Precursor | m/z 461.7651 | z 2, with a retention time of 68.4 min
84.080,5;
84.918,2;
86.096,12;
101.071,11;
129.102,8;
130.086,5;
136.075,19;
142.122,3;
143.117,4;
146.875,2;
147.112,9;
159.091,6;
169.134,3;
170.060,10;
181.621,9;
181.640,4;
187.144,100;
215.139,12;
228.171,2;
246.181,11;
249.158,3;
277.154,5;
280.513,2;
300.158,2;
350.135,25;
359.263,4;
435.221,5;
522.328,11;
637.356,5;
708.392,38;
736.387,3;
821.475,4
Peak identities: 84.080 = Imm-K-NH3, 86.096 = Imm-L/I, 129.102 = y1-H2O, 130.086 = y1-NH3, 136.075 = Imm-Y, 147.112 = y1, 187.144 = a2, 215.139 = b2, 228.171 = y2-H2O, 246.181 = y2, 249.158 = internal-YL-CO, 277.154 = internal-YL, 350.135 = internal-ADY, 359.263 = y3, 522.328 = y4, 637.356 = y5, 708.392 = y6, 821.475 = y7
Top candidate: TLADYLVK [confident]
Modifications: none | Molecular formula: C43H71N9O13 | Calculated monoisotopic mass: 921.5171 Da | Precursor error: -1.6 ppm | Neutral mass: 921.516 Da | Stretches of unproven order: none

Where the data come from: The sample analysed here came from Arabidopsis thaliana. Cleavage enzyme: trypsin. Recorded with HCD fragmentation (instrument: Orbitrap Fusion).